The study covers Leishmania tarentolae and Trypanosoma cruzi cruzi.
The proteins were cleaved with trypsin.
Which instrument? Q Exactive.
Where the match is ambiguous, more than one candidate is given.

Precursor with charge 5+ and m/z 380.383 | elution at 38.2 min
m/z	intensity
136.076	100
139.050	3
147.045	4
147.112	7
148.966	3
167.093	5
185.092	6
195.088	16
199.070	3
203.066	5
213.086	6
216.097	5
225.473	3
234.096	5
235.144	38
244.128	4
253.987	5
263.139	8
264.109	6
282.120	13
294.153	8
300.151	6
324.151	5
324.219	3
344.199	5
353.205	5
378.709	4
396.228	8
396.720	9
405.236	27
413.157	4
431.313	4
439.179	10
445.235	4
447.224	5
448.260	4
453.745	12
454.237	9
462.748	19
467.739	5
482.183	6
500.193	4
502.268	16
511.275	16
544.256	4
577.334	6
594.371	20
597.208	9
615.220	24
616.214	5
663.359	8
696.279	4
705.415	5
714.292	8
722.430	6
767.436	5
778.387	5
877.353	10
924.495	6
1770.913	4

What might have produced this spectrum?
YVGHSMSDPDSQYRKK, 99%

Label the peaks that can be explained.
147.112 is y(1) | 431.313 is y(3) | 594.371 is y(4) | 722.430 is y(5) | 405.236 is y(6)^2 | 924.495 is y(7) | 462.748 is y(7)^2 | 511.275 is y(8)^2 | 263.139 is b(2) | 544.256 is b(5) | 877.353 is b(8) | 439.179 is b(8)^2 | 353.205 is y(5)-17^2 | 396.228 is y(6)-18^2 | 396.720 is y(6)-17^2 | 453.745 is y(7)-18^2 | 454.237 is y(7)-17^2 | 502.268 is y(8)-18^2 | 235.144 is a(2) | 167.093 is internal-GH-28 | 185.092 is internal-DP-28 | 195.088 is internal-GH | 203.066 is internal-SD | 213.086 is internal-DP | 216.097 is internal-SQ | 264.109 is internal-GHS-18 | 282.120 is internal-GHS | 413.157 is internal-GHSM | 136.076 is immonium Y

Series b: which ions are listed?
b2, b5 and b8.